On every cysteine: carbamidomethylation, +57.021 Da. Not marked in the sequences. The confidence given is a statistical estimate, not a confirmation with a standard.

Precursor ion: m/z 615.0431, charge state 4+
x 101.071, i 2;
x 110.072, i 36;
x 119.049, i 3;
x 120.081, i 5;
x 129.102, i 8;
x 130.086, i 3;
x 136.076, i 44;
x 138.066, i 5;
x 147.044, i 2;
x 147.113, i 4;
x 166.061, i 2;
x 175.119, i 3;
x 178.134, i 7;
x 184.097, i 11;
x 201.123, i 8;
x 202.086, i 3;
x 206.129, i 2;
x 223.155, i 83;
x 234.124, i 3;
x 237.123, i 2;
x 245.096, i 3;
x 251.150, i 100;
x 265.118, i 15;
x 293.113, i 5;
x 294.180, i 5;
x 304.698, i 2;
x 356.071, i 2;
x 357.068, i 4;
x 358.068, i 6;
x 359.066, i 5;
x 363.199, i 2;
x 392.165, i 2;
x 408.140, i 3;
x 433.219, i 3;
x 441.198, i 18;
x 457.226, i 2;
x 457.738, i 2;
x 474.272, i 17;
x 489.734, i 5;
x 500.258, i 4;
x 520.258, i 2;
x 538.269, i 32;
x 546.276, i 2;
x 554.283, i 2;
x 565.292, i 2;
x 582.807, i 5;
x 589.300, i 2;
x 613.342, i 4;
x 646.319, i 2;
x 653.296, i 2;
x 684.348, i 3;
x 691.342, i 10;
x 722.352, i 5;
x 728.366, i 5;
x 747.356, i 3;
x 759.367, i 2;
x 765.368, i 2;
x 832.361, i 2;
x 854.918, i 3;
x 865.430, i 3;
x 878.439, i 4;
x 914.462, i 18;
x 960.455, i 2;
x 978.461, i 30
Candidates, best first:
#1 YEDIK(succ)SKEEQELHDIHSTR, 90%
#2 YEDIKSK(succ)EEQELHDIHSTR, 10%
Modified residues: succinylation on K5 | Formula: C104H161N29O40 | Intensity explained: 25% | Species: Mus musculus | Measured neutral mass: 2456.143 Da
Annotated peaks for the first candidate: immonium Y 136.076, immonium H 110.072, a2 265.118, y6 728.366, b2 293.113, y17³⁺ 722.352, y5 613.342, y4 500.258, y7²⁺ 433.219, y7 865.430, y1 175.119, b3 408.140, y14²⁺ 854.918, y12²⁺ 747.356, y18³⁺ 765.368, b15³⁺ 653.296, y9²⁺ 554.283, y15³⁺ 646.319, y15-NH3²⁺ 960.455, immonium Q 101.071, y3 363.199

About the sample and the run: Sample origin: Mus musculus. Conditions of this sample: strain: C57BL/6; material: brain tissue; treatment: sham (saline injection); time: 3 days after surgery; extract: succinyllysine-enriched peptides. The sample was digested using trypsin. Tandem mass spectra were obtained on Q Exactive HF by means of HCD fragmentation.